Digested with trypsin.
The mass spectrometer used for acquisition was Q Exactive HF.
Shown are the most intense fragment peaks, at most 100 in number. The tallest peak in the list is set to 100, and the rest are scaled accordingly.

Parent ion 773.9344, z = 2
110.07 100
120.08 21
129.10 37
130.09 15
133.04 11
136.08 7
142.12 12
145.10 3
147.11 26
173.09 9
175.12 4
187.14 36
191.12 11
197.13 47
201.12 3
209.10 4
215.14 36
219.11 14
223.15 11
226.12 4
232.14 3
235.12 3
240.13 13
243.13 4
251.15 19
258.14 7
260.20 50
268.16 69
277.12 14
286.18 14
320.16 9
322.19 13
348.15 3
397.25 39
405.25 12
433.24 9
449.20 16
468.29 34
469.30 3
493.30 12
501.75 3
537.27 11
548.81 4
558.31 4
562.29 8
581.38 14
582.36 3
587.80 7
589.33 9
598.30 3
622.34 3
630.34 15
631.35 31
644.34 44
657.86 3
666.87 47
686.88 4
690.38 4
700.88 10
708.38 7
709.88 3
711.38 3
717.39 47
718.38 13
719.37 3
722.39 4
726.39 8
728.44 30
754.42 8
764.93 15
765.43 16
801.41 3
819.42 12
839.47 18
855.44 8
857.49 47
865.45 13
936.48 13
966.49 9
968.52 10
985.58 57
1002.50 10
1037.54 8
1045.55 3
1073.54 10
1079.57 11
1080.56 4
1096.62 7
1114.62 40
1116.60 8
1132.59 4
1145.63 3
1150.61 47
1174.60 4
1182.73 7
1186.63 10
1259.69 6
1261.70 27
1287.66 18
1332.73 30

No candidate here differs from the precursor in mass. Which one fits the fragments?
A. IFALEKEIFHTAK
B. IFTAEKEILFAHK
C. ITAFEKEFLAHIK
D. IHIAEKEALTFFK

Answer: C
Ion types: b and y; matched: 3 for A, 12 for B, 27 for C and 4 for D.

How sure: secure
Peak labels: 110.07 immonium H | 120.08 immonium F | 129.10 y1-H2O | 130.09 y1-NH3 | 145.10 TA-CO internal | 147.11 y1 | 173.09 TA internal | 187.14 a2 | 191.12 AF-CO internal | 197.13 b2-H2O | 209.10 AH internal | 215.14 b2 | 219.11 AF internal | 223.15 HI-CO internal | 240.13 EK-H2O internal | 251.15 HI internal | 258.14 EK internal | 260.20 y2 | 268.16 b3-H2O | 277.12 FE internal | 286.18 b3 | 320.16 TAF internal | 322.19 LAH internal | 348.15 AFE internal | 397.25 y3 | 405.25 a4 | 433.24 b4 | 449.20 TAFE internal | 468.29 y4 | 493.30 y8^2 | 548.81 y9-H2O^2 | 562.29 b5 | 581.38 y5 | 622.34 y10-H2O^2 | 631.35 y10^2 | 644.34 b11^2 | 657.86 y11-H2O^2 | 666.87 y11^2 | 690.38 b6 | 700.88 b12^2 | 708.38 y12-H2O^2 | 717.39 y12^2 | 728.44 y6 | 764.93 precursor-H2O^2 | 765.43 precursor-H2O^2 M+1 | 801.41 b7-H2O | 819.42 b7 | 839.47 y7-H2O | 857.49 y7 | 966.49 b8 | 985.58 y8 | 1079.57 b9 | 1096.62 y9-H2O | 1114.62 y9 | 1132.59 b10-H2O | 1150.61 b10 | 1261.70 y10 | 1287.66 b11 | 1332.73 y11